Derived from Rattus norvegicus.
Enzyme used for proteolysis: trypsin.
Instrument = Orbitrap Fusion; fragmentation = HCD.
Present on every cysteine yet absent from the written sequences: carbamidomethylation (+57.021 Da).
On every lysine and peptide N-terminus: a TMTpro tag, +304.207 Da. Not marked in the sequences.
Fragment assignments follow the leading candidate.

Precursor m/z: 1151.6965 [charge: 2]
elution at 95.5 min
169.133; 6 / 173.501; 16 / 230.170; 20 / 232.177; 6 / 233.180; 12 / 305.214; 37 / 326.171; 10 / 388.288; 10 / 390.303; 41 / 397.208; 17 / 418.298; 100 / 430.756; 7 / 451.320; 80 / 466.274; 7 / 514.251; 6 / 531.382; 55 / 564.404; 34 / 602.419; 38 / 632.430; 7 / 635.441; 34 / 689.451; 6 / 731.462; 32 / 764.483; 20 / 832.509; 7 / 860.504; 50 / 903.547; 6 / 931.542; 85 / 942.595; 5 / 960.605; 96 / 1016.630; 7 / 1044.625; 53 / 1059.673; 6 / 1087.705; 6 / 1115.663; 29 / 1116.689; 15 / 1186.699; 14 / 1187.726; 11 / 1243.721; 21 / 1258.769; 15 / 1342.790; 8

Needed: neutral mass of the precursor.
Subtract 1.00728 from the m/z and multiply the result by 2: 2301.378 Da.

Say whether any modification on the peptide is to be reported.
No, there is none to report.

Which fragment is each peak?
{"451.320": "y1", "564.404": "y2", "635.441": "y3", "764.483": "y4", "960.605": "y6", "1059.673": "y7", "1116.689": "y8", "1187.726": "y9", "1258.769": "y10", "418.298": "b1", "531.382": "b2", "602.419": "b3", "731.462": "b4", "860.504": "b5", "931.542": "b6", "1044.625": "b7", "1115.663": "b8", "1186.699": "b9", "1243.721": "b10", "1342.790": "b11", "942.595": "y6-H2O", "390.303": "a1", "832.509": "a5", "903.547": "a6", "1016.630": "a7", "326.171": "int. PVE", "397.208": "int. PVEA", "305.214": "whole tag"}

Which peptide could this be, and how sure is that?
1. IIAEEAIAAGVPVEALK, confident

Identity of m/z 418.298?
m/z 418.298 is due to b1, that is, the first residue (I), charge 1+.

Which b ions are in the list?
b1, b2, b3, b4, b5, b6, b7, b8, b9, b10 and b11.

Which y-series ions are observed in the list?
y1, y2, y3, y4, y6, y7, y8, y9 and y10.